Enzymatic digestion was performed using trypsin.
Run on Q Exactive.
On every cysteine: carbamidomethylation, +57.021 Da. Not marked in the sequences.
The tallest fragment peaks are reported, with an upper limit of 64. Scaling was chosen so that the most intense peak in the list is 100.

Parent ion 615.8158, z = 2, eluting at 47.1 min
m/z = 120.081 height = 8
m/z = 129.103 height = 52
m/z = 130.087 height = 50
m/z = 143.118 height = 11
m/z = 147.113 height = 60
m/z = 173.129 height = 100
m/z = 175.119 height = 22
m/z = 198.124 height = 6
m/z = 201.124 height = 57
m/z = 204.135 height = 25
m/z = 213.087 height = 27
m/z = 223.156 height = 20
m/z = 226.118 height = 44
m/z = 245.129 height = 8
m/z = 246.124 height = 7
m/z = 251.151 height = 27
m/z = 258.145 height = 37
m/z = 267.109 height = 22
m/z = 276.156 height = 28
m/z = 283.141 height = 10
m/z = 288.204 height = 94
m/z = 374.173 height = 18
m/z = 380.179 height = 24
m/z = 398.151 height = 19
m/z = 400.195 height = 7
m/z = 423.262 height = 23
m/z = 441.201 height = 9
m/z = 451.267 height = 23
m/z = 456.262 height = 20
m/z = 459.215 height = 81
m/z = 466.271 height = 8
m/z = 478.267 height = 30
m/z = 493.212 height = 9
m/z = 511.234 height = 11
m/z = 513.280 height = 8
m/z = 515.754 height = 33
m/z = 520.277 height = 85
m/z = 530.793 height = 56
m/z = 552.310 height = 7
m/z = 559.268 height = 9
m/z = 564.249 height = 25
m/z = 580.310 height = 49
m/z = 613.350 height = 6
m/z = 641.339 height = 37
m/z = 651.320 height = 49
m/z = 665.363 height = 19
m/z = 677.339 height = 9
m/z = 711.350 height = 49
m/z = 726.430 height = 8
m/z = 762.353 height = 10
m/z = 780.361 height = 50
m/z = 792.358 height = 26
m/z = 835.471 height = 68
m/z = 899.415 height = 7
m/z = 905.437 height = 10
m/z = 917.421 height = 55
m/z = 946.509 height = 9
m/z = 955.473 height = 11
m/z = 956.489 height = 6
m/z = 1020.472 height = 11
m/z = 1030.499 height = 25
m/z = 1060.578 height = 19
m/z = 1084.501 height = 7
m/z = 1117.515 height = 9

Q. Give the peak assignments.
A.
a2+	173.129
y4+	520.277
y7++	459.215
y1+	147.113
b2+	201.124
y7+	917.421
y1-H2O+	129.103
y1-NH3+	130.087
y6+	780.361
b5+	580.310
b6+	711.350
y5+	651.320
y2-H2O+	258.145
y8++	515.754
y2+	276.156
int(LH)	251.151
y8+	1030.499
b4+	451.267
int(HE)	267.109
int(LH-CO)	223.156
int(HEM)	398.151
int(PFE)	374.173
b8+	955.473
int(LHEM)	511.234
y6-H2O+	762.353
immonium F	120.081
int(PF)	245.129
y7-H2O+	899.415

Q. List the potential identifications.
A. SLLHEMPFEK (almost certain, 99%)
Probable second peptide in the scan: IPDIDIAACDK (2+, m/z 615.81): y4+ 493.212, y5+ 564.249, y7+ 792.358, y8+ 905.437, y9+ 1020.472, b10+ 1084.501, y10+ 1117.515